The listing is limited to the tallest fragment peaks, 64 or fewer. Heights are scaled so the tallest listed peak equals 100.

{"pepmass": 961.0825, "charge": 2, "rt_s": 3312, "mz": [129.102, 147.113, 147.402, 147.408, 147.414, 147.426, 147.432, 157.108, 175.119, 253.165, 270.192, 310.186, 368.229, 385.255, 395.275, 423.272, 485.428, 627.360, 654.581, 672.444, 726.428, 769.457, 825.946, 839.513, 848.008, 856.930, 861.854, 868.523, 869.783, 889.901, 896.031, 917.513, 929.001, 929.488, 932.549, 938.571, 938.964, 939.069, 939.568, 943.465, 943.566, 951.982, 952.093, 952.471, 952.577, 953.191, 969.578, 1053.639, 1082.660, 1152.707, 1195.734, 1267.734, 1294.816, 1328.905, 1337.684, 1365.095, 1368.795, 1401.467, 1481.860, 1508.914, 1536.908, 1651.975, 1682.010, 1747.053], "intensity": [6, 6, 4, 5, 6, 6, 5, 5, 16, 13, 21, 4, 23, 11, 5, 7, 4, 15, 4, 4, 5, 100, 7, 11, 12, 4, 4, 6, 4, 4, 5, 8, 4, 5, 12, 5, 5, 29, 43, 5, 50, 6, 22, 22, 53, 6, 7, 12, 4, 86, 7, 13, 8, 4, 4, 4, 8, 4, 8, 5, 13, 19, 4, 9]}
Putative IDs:
- LRGILTDVTLLVGGQPLR [very strong, 99%]
Chemical formula: C86H153N25O24 | Monoisotopic mass: 1920.1520 Da | Matched intensity: 62% | Measured neutral mass: 1920.150 Da | Order not shown by the fragments: L1-R2, G3-I4, G13-Q15, P16-L17
What each peak is: 175.12 y1, 385.26 y3, 627.36 y6, 726.43 y7, 839.51 y8, 952.58 y9, 1053.64 y10, 1152.71 y11, 1267.73 y12, 1368.80 y13, 1481.86 y14, 1651.98 y16, 270.19 b2, 769.46 b7, 868.52 b8, 969.58 b9, 1082.66 b10, 1195.73 b11, 1294.82 b12, 1536.91 b15, 1747.05 b17, 157.11 y1-H2O, 368.23 y3-NH3, 896.03 y17-NH3++, 253.17 b2-NH3, 310.19 b3-NH3, 423.27 b4-NH3, 1508.91 a15, 952.09 prec-H2O++

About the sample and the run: Experimental condition: run type: standard. How were the ions fragmented? By HCD. The sample consists of synthetic peptides.